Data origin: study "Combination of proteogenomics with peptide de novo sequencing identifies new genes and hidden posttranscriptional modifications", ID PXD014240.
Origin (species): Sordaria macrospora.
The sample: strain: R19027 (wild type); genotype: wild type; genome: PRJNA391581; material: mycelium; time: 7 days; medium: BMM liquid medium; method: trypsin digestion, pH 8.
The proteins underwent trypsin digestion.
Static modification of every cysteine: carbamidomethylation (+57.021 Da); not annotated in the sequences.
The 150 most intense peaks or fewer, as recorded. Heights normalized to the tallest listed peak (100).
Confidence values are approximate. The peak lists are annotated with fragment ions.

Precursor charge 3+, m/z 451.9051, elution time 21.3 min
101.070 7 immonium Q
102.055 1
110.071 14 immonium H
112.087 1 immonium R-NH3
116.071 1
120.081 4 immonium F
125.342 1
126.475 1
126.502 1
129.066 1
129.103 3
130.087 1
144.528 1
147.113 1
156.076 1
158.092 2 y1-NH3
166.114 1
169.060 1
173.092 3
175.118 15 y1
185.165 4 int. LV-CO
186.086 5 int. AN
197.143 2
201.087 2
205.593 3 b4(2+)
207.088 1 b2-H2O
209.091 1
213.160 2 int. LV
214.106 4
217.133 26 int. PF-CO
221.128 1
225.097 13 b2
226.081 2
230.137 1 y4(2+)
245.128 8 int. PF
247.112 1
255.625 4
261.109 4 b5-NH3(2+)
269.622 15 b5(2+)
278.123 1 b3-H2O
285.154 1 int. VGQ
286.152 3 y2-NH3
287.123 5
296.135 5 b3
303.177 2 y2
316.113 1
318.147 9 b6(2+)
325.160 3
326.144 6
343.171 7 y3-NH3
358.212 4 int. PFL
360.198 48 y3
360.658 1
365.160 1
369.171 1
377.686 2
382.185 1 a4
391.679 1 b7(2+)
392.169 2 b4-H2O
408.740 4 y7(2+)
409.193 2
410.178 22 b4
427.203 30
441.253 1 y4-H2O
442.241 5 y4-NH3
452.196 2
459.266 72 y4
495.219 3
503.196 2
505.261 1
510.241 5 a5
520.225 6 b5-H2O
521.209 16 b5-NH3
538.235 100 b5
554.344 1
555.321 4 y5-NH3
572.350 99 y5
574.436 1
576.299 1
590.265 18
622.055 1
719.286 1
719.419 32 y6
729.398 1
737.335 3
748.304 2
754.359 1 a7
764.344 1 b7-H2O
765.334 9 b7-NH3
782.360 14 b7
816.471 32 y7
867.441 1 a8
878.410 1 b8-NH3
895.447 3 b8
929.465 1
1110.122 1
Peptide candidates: {"HSANQPFLVGQR": "secure"}
Modifications: none | Elemental formula: C59H92N20O17 | Calculated mass: 1352.6949 Da | Bond coverage: 10 of 11 | Source protein: V-type proton ATPase catalytic subunit A (SMACR_07533, A0A8S8ZUJ3) | Organism: Sordaria macrospora | Order not fixed by the main ion series: H1-S2